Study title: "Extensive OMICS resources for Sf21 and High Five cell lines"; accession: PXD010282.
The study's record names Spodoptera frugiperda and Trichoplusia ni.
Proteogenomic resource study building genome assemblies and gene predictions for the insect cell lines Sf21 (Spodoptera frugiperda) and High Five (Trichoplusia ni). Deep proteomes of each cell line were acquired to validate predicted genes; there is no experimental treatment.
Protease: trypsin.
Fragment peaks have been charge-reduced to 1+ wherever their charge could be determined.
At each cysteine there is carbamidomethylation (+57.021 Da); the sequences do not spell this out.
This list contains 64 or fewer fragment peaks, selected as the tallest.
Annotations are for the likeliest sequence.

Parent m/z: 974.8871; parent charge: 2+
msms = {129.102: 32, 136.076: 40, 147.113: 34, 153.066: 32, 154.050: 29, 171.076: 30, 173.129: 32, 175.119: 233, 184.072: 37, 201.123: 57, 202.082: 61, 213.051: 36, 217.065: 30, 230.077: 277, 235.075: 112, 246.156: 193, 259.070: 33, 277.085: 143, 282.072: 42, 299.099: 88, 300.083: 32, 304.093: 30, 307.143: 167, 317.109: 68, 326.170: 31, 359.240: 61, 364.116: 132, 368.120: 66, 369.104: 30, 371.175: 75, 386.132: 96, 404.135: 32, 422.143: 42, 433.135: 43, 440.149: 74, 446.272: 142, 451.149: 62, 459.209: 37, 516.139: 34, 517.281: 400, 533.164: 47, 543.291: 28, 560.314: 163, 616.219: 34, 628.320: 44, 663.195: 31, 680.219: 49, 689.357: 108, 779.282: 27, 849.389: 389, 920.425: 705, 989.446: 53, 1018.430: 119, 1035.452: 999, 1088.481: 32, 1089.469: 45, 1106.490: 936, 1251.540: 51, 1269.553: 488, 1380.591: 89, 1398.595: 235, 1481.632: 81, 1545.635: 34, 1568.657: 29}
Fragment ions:
mz,ion
175.12,y1
246.16,y2
359.24,y3
446.27,y4
560.31,y5
689.36,y6
849.39,y7
920.43,y8
1035.45,y9
1106.49,y10
1269.55,y11
1398.60,y12
1545.64,y13
230.08,b2
317.11,b3
680.22,b6
543.29,y5-17
1018.43,y9-17
1088.48,y10-18
1089.47,y10-17
1251.54,y11-18
1380.59,y12-18
1481.63,y13-64
1568.66,y14-64
213.05,b2-17
299.10,b3-18
300.08,b3-17
386.13,b4-18
533.16,b5-18
616.22,b6-64
663.20,b6-17
779.28,b7-64
202.08,a2
173.13,internal-SI-28
201.12,internal-SI
217.07,internal-SM[Oxidation]-18
235.08,internal-SM[Oxidation]
277.09,internal-M[Oxidation]E
364.12,internal-SM[Oxidation]E
440.15,internal-M[Oxidation]EY
451.15,internal-SSM[Oxidation]E
136.08,imm. Y
Top hit: NDSSM[Oxidation]EYAN[Deamidated]ACENSIAR
Conf.: 99%
Mods: oxidation on M5 and deamidation on N9; Precursor mass error: +1.1 ppm; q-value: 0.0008; Source protein: Piwi-like protein Siwi (LOC118265711, A0A2H1VJ96); Position in protein: 566-582; Species: Spodoptera frugiperda; Observed mass: 1947.760 Da